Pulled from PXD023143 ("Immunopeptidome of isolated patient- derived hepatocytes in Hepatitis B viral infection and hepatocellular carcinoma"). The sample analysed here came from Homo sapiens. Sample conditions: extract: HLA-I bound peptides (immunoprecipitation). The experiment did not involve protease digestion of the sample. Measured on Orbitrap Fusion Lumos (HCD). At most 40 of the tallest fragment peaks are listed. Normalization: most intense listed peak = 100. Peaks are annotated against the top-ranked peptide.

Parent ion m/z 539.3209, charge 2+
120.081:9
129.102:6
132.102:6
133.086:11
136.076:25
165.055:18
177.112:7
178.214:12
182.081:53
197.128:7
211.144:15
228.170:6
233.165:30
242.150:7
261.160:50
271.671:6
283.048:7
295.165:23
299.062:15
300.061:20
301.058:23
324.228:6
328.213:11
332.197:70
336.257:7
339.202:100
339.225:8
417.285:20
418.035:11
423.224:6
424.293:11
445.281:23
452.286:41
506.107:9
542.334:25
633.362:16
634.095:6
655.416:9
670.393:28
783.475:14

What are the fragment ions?
120.081 -> Imm-F | 136.076 -> Imm-Y | 182.081 -> y1 | 211.144 -> IP internal | 233.165 -> a2 | 242.150 -> LQ internal | 261.160 -> b2 | 295.165 -> y2 | 324.228 -> IPL internal | 332.197 -> b3 | 339.202 -> PLQ internal | 417.285 -> a4 | 423.224 -> y3 | 445.281 -> b4 | 452.286 -> IPLQ internal | 542.334 -> b5 | 633.362 -> y5 | 655.416 -> b6 | 783.475 -> b7

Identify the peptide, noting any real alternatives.
IFAIPLQIY
Confidence: very high